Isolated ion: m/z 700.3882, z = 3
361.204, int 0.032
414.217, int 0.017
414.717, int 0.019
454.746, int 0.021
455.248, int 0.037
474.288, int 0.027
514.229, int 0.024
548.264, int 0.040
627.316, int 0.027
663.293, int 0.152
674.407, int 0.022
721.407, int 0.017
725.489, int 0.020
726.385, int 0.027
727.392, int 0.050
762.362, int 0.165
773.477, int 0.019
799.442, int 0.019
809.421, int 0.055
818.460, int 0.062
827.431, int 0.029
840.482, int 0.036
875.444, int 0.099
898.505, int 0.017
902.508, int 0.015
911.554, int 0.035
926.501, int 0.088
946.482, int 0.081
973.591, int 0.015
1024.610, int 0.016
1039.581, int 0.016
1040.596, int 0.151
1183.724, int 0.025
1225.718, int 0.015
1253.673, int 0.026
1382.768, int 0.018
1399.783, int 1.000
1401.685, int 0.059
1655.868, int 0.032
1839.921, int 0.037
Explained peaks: 548.26 is y5 | 663.29 is y6 +D | 762.36 is y7 +V | 875.44 is y8 +L | 946.48 is y9 +A | 725.49 is b7 | 911.55 is b9 +AD | 1040.60 is b10 +E
Peptide: SILLKGLADELALVDADTNK
Estimated probability: 0.90
Modifications: none; Elemental formula: C92H159N23O32; Monoisotopic mass: 2098.1522 Da; Precursor error: -4.5 ppm; Explained intensity: 28%; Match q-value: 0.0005; Species: Mus musculus; Observed mass: 2098.143 Da; Specificity: one end was not made by the enzyme

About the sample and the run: Biological source: Mus musculus. Sample conditions: material: sperm from caudal epididymis; time: 8 weeks old; multiplexed genotypes: Tmem232 knockout and wild type. Enzyme used for proteolysis: trypsin. Instrument for these spectra: timsTOF Pro. Multiply charged fragments may be listed at their singly charged m/z, since the data were charge-deconvoluted.